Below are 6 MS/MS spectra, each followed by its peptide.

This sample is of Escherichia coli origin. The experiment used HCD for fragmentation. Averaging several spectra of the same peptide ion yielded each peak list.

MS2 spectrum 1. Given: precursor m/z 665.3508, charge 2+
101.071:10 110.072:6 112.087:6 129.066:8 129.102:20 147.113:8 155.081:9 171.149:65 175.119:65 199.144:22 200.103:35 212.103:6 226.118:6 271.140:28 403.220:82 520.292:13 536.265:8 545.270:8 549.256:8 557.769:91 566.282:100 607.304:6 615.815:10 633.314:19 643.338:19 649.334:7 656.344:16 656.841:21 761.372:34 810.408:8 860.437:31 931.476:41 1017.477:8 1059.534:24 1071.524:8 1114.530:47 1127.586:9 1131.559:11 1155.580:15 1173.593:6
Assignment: VVPNDREITMR (prob. 99%)
Monoisotopic mass: 1328.6871 Da; Explained intensity: 64%
Peak identities:
y1	175.119
y4	520.292
y5	649.334
y6²⁺	403.220
y9	1131.559
y9²⁺	566.282
y10²⁺	615.815
b2	199.144
b7	810.408
b10	1155.580
y8-NH3	1017.477
y9-NH3	1114.530
y9-NH3²⁺	557.769
y10-NH3²⁺	607.304
a2	171.149
a10	1127.586
parent-H2O²⁺	656.344
parent-NH3²⁺	656.841
internal PN	212.103
R-NH3 immonium	112.087

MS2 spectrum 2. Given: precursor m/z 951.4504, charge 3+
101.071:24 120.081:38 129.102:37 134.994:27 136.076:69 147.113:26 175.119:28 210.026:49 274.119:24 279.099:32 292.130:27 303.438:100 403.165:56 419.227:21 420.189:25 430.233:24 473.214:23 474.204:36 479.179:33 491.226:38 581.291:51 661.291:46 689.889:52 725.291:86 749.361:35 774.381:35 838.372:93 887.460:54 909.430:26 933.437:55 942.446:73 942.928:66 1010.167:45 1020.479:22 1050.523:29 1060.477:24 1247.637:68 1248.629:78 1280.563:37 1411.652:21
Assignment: YDAEISQIHQSVTDTNVILSM[Oxidation]DNSR (prob. 90%)
Monoisotopic mass: 2851.3294 Da; Explained intensity: 42%
Peak identities:
y1	175.119
y4	491.226
y6	725.291
y7	838.372
y9	1050.523
b2	279.099
b4	479.179
y4-H2O	473.214
y7-CH4SO	774.381
y8-CH4SO	887.460
b6-H2O	661.291
b17-H2O²⁺	942.446
b17-NH3²⁺	942.928
Q immonium	101.071
Y immonium	136.076

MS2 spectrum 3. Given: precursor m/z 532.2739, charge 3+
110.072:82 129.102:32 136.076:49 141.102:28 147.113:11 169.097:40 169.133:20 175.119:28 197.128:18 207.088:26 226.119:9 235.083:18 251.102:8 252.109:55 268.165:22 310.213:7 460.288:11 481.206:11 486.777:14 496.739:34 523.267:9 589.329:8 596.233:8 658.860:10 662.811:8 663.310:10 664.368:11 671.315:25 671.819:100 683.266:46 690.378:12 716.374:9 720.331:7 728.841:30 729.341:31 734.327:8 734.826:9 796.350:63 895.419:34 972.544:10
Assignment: YDSKEPGKTELATR (prob. 99%)
Monoisotopic mass: 1593.7999 Da; Explained intensity: 16%
Peak identities:
y1	175.119
y4	460.288
y5	589.329
y6	690.378
y9	972.544
y9²⁺	486.777
y12²⁺	658.860
y13²⁺	716.374
a2	251.102
Y immonium	136.076

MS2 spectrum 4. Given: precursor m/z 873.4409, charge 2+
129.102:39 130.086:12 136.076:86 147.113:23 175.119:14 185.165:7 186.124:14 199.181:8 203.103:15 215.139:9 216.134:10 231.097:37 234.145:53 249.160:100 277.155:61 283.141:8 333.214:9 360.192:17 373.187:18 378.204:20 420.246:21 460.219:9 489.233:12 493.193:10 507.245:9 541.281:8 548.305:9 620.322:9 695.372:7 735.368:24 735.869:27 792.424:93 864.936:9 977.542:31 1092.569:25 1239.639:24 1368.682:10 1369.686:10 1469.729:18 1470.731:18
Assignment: YLTEFDGKPFQSVSK (prob. 99%)
Monoisotopic mass: 1744.8672 Da; Explained intensity: 95%
Peak identities:
y1	147.113
y2	234.145
y3	333.214
y4	420.246
y5	548.305
y6	695.372
y7	792.424
y9	977.542
y10	1092.569
y11	1239.639
y11²⁺	620.322
y12	1368.682
y13	1469.729
y13²⁺	735.368
b2	277.155
b3	378.204
b4	507.245
y1-H2O	129.102
y1-NH3	130.086
y2-H2O	216.134
b3-H2O	360.192
b4-H2O	489.233
a2	249.160
parent-NH3²⁺	864.936
internal GK	186.124
internal TE-CO	203.103
internal LT	215.139
internal TE	231.097
internal PFQ	373.187
internal PFQS	460.219
internal TEFD	493.193
Y immonium	136.076
y13²⁺+i	735.869
y12+i	1369.686
y13+i	1470.731

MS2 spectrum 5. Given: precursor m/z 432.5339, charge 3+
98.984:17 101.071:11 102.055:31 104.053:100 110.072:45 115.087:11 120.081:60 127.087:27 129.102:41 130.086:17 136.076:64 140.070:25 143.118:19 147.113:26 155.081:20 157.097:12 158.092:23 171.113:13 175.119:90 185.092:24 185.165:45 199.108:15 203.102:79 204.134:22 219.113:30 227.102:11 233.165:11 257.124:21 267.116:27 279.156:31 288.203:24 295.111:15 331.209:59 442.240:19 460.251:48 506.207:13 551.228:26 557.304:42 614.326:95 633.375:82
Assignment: YMANAMGPEGVR (prob. 99%)
Monoisotopic mass: 1294.5798 Da; Explained intensity: 59%
Peak identities:
y1	175.119
y3	331.209
y4	460.251
y5	557.304
y5²⁺	279.156
y6	614.326
b2	295.111
b5	551.228
y1-NH3	158.092
y4-H2O	442.240
a2	267.116
internal GP-CO	127.087
internal GV-CO	129.102
internal GP	155.081
internal GV	157.097
internal PE-CO	199.108
internal PE	227.102
internal ANA	257.124
E immonium	102.055
M immonium	104.053
Y immonium	136.076

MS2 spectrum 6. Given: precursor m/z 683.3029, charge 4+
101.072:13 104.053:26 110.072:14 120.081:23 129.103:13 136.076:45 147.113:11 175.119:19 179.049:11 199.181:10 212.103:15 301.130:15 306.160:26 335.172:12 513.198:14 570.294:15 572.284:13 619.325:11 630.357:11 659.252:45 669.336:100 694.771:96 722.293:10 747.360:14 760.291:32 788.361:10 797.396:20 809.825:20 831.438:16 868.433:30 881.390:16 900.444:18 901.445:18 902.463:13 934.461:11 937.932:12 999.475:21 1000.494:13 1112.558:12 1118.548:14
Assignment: YHPHGDSAC[Carbamidomethyl]YEAMVLMAQPFSYR (prob. 99%)
Monoisotopic mass: 2729.1825 Da; Explained intensity: 68%
Peak identities:
y1	175.119
y4	572.284
y5	669.336
y5²⁺	335.172
y6	797.396
y7	868.433
y8	999.475
y9	1112.558
b2	301.130
b9²⁺	513.198
b11²⁺	659.252
b12²⁺	694.771
b13²⁺	760.291
b14²⁺	809.825
Q immonium	101.072
M immonium	104.053
H immonium	110.072
F immonium	120.081
Y immonium	136.076
y8+i	1000.494